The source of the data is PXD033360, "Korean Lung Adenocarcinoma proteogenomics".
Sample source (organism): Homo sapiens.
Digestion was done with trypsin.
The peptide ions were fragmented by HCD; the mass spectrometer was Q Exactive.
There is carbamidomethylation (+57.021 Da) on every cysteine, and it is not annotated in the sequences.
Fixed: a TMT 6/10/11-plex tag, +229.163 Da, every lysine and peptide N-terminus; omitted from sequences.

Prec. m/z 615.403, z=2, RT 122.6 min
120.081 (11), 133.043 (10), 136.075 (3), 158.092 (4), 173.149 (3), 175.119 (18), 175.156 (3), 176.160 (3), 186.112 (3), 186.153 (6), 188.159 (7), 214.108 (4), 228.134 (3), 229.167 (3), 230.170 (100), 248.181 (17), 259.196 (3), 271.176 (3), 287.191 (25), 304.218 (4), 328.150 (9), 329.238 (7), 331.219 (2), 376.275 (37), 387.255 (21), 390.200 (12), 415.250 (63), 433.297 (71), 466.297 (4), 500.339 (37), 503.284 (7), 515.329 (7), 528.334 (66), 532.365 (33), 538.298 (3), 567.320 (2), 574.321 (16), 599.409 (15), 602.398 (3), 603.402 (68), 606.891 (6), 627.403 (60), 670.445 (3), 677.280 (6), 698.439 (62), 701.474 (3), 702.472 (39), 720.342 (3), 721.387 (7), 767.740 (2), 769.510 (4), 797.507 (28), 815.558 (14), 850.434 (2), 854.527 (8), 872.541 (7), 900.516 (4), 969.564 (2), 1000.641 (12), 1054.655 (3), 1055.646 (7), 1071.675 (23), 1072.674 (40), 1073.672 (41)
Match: GQLVAVGK
Posterior probability: 0.99
Chemical formula: C50[13C]8H102N12[15N]2O14
Theoretical neutral mass: 1228.7909 Da
Cleavages seen: 7 of 7
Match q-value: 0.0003
Species: Homo sapiens
Precursor neutral mass: 1228.791 Da
Stretches of unproven order: none
Fragment matches: cleaved tag 230.170; y2 433.297; y4 603.402; b3 528.334; b2 415.250; b5 698.439; b4 627.403; y5 702.472; a3 500.339; y1 376.275; y3 532.365; b6 797.507; b1 287.191; a2 387.255; a4 599.409; y6 815.558; b7 854.527; precursor-NH3++ 606.891; a6 769.510; a1 259.196; AVG internal 228.134; a5 670.445